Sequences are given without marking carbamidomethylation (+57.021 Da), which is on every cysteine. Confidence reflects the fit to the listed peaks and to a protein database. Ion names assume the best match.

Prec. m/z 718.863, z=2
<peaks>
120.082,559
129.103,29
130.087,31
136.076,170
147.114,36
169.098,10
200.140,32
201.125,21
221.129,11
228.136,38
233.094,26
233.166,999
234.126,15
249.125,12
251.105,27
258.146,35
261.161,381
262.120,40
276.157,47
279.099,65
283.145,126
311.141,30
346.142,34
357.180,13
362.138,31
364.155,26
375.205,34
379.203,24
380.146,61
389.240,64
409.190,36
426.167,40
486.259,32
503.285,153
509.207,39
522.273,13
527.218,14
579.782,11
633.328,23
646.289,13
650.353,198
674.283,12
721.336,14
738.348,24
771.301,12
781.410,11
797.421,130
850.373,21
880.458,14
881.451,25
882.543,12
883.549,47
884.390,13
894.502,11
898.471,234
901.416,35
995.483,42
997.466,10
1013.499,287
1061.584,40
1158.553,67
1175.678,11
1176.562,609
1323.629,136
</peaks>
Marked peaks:
120.082  immonium F
129.103  y1-H2O
130.087  y1-NH3
136.076  immonium Y
147.114  y1
200.140  internal NL-CO
221.129  internal TF-CO
228.136  internal NL
233.166  a2
234.126  internal FN-CO
249.125  internal TF
251.105  internal YD-CO
258.146  y2-H2O
261.161  b2
262.120  internal FN
276.157  y2
279.099  internal YD
283.145  internal FY-CO
311.141  internal FY
346.142  internal DTF-H2O
357.180  internal NLE
362.138  internal YDT-H2O
364.155  internal DTF
375.205  internal FNL
380.146  internal YDT
389.240  y3
409.190  internal FFN
426.167  internal FYD
486.259  y4-NH3
503.285  y4
522.273  internal FFNL
527.218  internal FYDT
579.782  y9-H2O 2+
633.328  y5-NH3
650.353  y5
797.421  y6
880.458  y7-H2O
881.451  y7-NH3
898.471  y7
995.483  y8-H2O
1013.499  y8
1158.553  y9-H2O
1176.562  y9
1323.629  y10
Leading candidate: IFYDTFFNLEK (confidence 99%)
Modified residues: none
Theoretical neutral mass: 1435.7024 Da
Explained intensity: 92%
Source protein: Serine/threonine-protein phosphatase 2A regulatory subunit B'' subunit alpha (PPP2R3A, Q06190)
Location: 1050-1060
Species: Homo sapiens
Order taken from the database: none

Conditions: Source organism: Homo sapiens. Ions fragmented via HCD.